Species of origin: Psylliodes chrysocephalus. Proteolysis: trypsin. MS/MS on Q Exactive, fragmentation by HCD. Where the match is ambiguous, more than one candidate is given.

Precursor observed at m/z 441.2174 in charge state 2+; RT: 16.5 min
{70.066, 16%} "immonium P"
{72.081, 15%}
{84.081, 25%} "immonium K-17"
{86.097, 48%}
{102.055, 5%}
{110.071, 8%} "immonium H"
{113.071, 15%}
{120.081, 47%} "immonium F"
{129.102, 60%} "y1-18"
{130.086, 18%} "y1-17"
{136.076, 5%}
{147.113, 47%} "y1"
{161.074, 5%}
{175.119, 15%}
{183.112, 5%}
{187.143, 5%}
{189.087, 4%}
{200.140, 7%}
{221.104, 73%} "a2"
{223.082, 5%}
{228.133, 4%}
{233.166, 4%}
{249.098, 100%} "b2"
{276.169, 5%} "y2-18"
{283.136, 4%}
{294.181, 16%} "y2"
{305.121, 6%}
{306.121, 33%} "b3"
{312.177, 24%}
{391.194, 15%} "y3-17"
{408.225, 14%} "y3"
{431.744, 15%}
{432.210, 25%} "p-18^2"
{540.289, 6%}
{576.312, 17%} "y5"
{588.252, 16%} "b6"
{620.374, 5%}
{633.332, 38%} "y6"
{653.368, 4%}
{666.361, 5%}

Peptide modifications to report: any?
Yes; cyclisation to pyroglutamate on the N-terminus.

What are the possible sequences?
(-17.03)-QHGPANFK - 99%

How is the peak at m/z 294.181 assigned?
m/z 294.181 is assigned as y2, that is, the last 2 residues (FK), charge 1+.

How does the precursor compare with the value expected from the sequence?
The computed m/z is 441.2169; the error is therefore +1.2 ppm.